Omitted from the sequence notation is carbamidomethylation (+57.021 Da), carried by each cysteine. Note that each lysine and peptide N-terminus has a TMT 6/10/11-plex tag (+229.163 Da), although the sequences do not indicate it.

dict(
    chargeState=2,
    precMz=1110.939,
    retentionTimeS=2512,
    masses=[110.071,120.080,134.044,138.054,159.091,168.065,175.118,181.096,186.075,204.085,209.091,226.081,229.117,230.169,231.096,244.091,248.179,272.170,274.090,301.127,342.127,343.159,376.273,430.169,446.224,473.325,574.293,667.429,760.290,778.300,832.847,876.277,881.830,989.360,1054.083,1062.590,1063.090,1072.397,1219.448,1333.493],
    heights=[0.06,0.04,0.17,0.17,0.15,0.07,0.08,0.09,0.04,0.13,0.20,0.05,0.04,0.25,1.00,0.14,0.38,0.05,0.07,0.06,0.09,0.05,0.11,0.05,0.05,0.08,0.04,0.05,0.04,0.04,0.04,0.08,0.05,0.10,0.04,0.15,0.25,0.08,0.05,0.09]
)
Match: M(+15.99)S(+79.97)CGDLTENWNEVEPD
P(correct): 0.90
Formula: C85[13C]4H135N21[15N]O38PS2; Theoretical neutral mass: 2219.8591 Da; Share of listed intensity explained: 47%; Cleavages seen: 6 of 15; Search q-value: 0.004; Protein: Homogentisate 1,2-dioxygenase (hgd, Q6P2V4); Peptide ends: one end was not made by the enzyme; Order not fixed by the main ion series: M1-D5, T7-E8, W10-E14
What each peak is:
| m/z | ion |
|---|---|
| 134.044 | y_1 +D |
| 231.096 | y_2 +P |
| 876.277 | b_5 |
| 989.360 | b_6 +L |
| 1219.448 | b_8 +TE |
| 1333.493 | b_9 +N |
| 342.127 | y_3-H2O |
| 446.224 | b_2-H3PO4 |
| 778.300 | b_5-H3PO4 |
| 1072.397 | b_7-H2O |
| 343.159 | internal-NEV |
| 430.169 | internal-ENW |
| 159.091 | imm W |
| 230.169 | intact tag |

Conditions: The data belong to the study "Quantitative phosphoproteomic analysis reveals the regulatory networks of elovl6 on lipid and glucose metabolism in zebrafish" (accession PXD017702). Sample origin: Danio rerio. Experimental condition: material: liver; extract: IMAC phosphopeptide enrichment; tmt mix: wild type and elovl6 knockout livers. Proteins were proteolysed with trypsin. Fragmentation: HCD; instrument: Q Exactive Plus.